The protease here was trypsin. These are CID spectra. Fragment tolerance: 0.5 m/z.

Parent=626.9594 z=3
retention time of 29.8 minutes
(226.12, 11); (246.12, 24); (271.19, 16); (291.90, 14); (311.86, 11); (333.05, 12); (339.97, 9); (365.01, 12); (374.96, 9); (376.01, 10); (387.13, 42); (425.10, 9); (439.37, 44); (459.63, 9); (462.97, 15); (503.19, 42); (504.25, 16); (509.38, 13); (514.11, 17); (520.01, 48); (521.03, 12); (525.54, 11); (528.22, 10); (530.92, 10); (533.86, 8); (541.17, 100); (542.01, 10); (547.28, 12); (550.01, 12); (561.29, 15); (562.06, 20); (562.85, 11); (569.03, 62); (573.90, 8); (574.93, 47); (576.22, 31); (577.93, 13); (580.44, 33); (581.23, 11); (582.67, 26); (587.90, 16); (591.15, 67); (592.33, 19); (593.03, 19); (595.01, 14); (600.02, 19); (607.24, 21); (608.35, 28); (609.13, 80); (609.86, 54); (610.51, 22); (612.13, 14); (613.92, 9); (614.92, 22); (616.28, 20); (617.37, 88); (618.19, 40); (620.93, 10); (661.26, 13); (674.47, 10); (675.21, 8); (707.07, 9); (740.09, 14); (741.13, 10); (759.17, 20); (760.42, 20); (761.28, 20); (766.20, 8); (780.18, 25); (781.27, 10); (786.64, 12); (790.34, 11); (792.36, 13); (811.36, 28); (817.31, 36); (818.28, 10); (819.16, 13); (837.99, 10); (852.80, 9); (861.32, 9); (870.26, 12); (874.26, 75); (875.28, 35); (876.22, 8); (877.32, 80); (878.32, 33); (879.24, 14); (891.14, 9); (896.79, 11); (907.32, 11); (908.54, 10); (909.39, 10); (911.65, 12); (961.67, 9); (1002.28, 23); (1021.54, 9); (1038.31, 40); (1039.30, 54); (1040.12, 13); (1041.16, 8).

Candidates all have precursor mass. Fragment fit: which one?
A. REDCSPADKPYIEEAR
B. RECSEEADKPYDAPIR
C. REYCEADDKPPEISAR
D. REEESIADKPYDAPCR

Candidate A: REDCSPADKPYIEEAR. Matched b and y ions: 16 for A, 1 for B, 6 for C and 4 for D.

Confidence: 99%
What each peak is: y2 246.12; y3 374.96; y7 2+ 439.37; y8 2+ 503.19; y15 3+ 574.93; b5 591.15; b5 M+1 592.33; y5 617.37; y5 M+1 618.19; y13 2+ 740.09; b7 759.17; y6 780.18; y6 M+1 781.27; b14 2+ 817.31; b15 2+ or y15-H2O 2+ 852.80; b8 874.26; b8 M+1 875.28; y7 877.32; y7 M+1 878.32; b9 1002.28